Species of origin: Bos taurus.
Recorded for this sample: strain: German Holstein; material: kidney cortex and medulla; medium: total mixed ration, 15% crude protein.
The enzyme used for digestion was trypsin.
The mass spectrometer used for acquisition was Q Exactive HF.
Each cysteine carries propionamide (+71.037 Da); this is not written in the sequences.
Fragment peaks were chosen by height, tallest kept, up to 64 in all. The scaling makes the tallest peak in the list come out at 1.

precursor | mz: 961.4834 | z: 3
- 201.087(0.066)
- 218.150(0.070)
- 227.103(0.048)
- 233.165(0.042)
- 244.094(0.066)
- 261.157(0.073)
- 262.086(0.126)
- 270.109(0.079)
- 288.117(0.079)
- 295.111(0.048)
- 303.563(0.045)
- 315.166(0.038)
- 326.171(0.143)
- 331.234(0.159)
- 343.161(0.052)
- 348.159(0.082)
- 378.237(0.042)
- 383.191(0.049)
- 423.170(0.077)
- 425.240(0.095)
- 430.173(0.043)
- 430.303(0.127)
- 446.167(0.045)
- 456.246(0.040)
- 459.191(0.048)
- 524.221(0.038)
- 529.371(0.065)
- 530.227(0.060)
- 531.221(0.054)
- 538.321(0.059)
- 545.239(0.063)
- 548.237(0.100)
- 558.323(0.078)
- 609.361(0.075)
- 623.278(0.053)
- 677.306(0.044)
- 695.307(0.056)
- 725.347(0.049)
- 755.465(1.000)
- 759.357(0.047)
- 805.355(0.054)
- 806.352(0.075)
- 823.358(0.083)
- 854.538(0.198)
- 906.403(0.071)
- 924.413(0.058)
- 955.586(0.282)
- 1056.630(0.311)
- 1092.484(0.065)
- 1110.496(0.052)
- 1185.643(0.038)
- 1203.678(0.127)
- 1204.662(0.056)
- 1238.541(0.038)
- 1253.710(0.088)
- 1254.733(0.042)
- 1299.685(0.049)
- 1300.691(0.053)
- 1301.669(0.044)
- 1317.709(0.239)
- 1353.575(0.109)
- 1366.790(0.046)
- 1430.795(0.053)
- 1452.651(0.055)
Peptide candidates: {"AESIM[+15.9949]FQTWGADVINM[+15.9949]TTVPEVVLAK": "secure"}
Chemical formula: C128H204N30O41S2 | Share of listed intensity explained: 84% | Bond coverage: 20 of 25 | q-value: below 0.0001 | Species: Bos taurus | Order not fixed by the main ion series: A1-E2, I4-M5, G10-A11, P20-E21, A25-K26
Peak annotations:
218.150,y2+
331.234,y3+
430.303,y4+
529.371,y5+
755.465,y7+
378.237,y7++
854.538,y8+
955.586,y9+
1056.630,y10+
1203.678,y11+
1317.709,y12+
1430.795,y13+
201.087,b2+
288.117,b3+
548.237,b5+
695.307,b6+
823.358,b7+
924.413,b8+
1110.496,b9+
1238.541,b11+
1353.575,b12+
1452.651,b13+
1185.643,y11-H2O+
1253.710,y12-CH4SO+
1299.685,y12-H2O+
1300.691,y12-NH3+
1366.790,y13-CH4SO+
270.109,b3-H2O+
383.191,b4-H2O+
530.227,b5-H2O+
805.355,b7-H2O+
906.403,b8-H2O+
1092.484,b9-H2O+
227.103,PE internal
244.094,GAD internal
262.086,NM[+15.9949] internal
295.111,M[+15.9949]F internal
326.171,VPE internal
343.161,GADV internal
348.159,SIM[+15.9949] internal
423.170,M[+15.9949]FQ internal
425.240,VPEV internal
430.173,WGAD internal
524.221,M[+15.9949]FQT internal
538.321,PEVVL internal
609.361,PEVVLA internal